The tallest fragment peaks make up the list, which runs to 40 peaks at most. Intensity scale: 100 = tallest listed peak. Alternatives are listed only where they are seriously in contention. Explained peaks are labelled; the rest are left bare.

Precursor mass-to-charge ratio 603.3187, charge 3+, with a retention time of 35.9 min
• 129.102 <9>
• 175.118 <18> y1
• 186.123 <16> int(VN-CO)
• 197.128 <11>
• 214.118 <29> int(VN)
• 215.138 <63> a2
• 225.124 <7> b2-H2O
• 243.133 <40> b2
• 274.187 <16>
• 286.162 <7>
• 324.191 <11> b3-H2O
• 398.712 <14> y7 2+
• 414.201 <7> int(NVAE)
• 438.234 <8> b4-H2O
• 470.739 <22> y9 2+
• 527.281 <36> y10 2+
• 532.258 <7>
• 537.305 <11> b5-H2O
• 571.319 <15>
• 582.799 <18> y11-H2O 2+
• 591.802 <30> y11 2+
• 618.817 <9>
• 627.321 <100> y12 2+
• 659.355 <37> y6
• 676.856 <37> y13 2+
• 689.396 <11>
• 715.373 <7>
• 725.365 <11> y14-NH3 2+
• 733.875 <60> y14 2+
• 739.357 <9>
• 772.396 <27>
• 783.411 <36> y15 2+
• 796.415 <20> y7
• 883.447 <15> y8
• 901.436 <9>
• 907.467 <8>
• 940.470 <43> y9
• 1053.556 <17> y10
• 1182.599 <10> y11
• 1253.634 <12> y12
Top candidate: ELVNVAELGSHGNANKR
Match confidence: firm, 99%
PTMs: none
Molecular formula: C75H126N26O26
Monoisotopic mass: 1806.9337 Da
Explained intensity: 83%
Cleavages seen: 11 of 16
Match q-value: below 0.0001
Taxon: Toxoplasma gondii
Observed mass: 1806.934 Da
Order not fixed by the main ion series: E1-L2, G12-K16

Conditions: The sample was sourced from Toxoplasma gondii ME49. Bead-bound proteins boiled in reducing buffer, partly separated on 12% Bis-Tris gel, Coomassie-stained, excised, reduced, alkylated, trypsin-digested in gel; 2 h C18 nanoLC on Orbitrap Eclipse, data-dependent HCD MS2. Recorded for this sample: strain: ME49; extract: in-gel tryptic digest. Digestion: trypsin. Acquisition was done on Orbitrap Eclipse.